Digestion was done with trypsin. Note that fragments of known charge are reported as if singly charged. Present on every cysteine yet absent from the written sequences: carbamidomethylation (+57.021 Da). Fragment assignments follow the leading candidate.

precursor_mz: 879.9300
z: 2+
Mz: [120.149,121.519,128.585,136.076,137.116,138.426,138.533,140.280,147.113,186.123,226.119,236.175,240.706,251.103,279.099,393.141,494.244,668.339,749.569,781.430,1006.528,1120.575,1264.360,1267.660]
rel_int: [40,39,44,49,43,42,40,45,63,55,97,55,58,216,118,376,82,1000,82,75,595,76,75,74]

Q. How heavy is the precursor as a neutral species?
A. 1757.845 Da, obtained as 2 × (m/z − 1.00728).

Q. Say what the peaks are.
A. 668.339 -> y(6), 1006.528 -> y(9), 393.141 -> b(3), 251.103 -> a(2), 279.099 -> b(2), 226.119 -> internal-PQ, 1120.575 -> y(10), 781.430 -> y(7), 1267.660 -> y(11), 147.113 -> y(1), 136.076 -> Y immonium

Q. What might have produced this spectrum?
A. DYNVFNPQIPFGGYK (confidence 99%)

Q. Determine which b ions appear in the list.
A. b2 and b3.